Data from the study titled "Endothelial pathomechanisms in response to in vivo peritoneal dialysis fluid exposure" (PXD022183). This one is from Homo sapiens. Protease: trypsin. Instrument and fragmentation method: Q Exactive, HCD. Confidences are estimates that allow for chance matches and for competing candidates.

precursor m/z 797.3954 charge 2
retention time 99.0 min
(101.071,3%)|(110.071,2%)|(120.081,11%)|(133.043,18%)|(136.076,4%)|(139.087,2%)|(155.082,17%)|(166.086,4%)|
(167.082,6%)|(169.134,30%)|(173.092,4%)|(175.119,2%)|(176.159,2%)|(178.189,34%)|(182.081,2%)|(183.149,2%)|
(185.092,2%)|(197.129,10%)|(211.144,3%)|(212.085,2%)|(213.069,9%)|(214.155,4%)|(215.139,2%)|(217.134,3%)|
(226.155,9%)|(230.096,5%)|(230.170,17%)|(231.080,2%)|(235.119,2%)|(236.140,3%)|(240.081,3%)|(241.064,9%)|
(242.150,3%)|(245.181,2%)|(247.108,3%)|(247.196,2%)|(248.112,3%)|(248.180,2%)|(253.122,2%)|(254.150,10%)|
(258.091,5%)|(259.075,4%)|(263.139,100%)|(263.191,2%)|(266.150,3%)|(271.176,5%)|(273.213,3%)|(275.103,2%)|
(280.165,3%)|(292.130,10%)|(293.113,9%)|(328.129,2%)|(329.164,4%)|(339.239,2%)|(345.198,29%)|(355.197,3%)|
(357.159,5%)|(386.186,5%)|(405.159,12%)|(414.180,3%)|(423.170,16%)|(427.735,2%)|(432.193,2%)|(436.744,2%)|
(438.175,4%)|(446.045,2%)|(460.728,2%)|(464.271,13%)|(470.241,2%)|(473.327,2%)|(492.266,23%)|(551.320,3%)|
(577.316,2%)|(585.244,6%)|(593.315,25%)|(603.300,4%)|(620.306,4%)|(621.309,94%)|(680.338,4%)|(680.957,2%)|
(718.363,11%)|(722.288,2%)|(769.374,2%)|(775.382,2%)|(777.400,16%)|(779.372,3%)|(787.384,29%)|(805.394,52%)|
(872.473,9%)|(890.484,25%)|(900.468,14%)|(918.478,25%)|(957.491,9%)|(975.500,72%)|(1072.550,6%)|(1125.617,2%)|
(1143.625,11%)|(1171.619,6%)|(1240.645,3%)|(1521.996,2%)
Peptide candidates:
1. [+229.1629]-DFEPSLGPVC[+57.0215]PF (confidence 99%)
Modified residues: a TMT 6/10/11-plex tag on the N-terminus and carbamidomethylation on C10 | Molecular formula: C71[13C]4H109N14[15N]O21S | Calculated monoisotopic mass: 1592.7748 Da | Matched intensity: 76% | Bond coverage: 11 of 11 | Species: Homo sapiens | Neutral mass: 1592.776 Da | Peptide ends: one end was not made by the enzyme
Peak assignments: 120.081 is imm(F) | 133.043 is imm(C(cam)) | 155.082 is int GP | 166.086 is y1+ | 167.082 is int PS-H2O | 169.134 is int PV-CO | 185.092 is int PS | 197.129 is int PV | 230.096 is int C[+57.0215]P-CO | 230.170 is tag ion | 254.150 is int GPV | 258.091 is int C[+57.0215]P | 263.139 is y2+ | 345.198 is b1+ | 355.197 is int PSLG | 357.159 is int PVC[+57.0215] | 405.159 is y3-H2O+ | 414.180 is int GPVC[+57.0215] | 423.170 is y3+ | 464.271 is a2+ | 492.266 is b2+ | 551.320 is int PSLGPV | 593.315 is a3+ | 603.300 is b3-H2O+ | 621.309 is b3+ | 718.363 is b4+ | 777.400 is a5+ | 787.384 is b5-H2O+ | 805.394 is b5+ | 890.484 is a6+ | 900.468 is b6-H2O+ | 918.478 is b6+ | 957.491 is b7-H2O+ | 975.500 is b7+ | 1072.550 is b8+ | 1143.625 is a9+ | 1171.619 is b9+